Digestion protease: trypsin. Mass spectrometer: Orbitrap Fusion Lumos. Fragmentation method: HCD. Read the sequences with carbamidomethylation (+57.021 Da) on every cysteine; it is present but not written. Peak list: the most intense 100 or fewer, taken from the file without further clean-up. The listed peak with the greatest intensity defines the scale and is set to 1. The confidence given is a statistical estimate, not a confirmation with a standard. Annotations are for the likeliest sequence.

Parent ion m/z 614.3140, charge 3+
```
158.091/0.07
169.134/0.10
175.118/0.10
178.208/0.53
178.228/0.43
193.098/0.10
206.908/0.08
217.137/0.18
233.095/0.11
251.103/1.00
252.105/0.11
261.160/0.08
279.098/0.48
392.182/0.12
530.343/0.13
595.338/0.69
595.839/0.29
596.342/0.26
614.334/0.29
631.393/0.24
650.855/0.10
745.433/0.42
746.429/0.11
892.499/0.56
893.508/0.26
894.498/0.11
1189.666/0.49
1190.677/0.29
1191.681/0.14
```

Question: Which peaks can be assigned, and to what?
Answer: 175.12 y1, 530.34 y3, 631.39 y4, 745.43 y5, 892.50 y6, 1189.67 y9, 595.34 y9²⁺, 279.10 b2, 392.18 b3, 158.09 y1-NH3, 650.86 y10-H2O²⁺, 251.10 a2, 261.16 int(IF), 252.11 a2+i, 595.84 y9²⁺+i, 596.34 y9²⁺+2i, 746.43 y5+i, 893.51 y6+i, 1190.68 y9+i, 1191.68 y9+2i

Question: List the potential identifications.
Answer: DYIMEPSIFNTLK(+114.04)R
Reliability: very strong, 99%
Other candidates: nothing close